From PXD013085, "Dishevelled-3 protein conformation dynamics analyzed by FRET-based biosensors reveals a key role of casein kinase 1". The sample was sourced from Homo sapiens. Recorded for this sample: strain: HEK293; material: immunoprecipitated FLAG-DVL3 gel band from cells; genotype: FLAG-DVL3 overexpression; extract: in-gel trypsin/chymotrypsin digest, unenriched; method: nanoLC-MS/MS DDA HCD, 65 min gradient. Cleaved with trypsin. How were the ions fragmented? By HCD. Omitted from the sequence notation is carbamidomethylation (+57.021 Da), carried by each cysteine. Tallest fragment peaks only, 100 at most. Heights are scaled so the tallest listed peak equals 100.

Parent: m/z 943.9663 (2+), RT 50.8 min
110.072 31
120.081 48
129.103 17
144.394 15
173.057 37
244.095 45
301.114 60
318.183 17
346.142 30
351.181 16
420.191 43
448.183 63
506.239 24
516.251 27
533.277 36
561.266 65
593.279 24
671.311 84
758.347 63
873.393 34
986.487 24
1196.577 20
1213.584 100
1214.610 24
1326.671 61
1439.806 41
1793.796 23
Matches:
1. DGAGFLINLIDSPGHVDF (90%)
Formula: C86H127N21O27
Error: -1.6 ppm
Source protein: Elongation factor 2 (EEF2, P13639)
Position in protein: 94-111
Measured neutral mass: 1885.918 Da
Residues whose order the peaks leave open: D1-G2, N8-D11, P13-F18
Ions assigned: {"immonium H": 110.072, "immonium F": 120.081, "b2+": 173.057, "b3+": 244.095, "b4+": 301.114, "GFL internal": 318.183, "a5+": 420.191, "b5+": 448.183, "PGHVD internal": 506.239, "b6+": 561.266, "y6+": 671.311, "y7+": 758.347, "y11+": 1213.584, "y12+": 1326.671}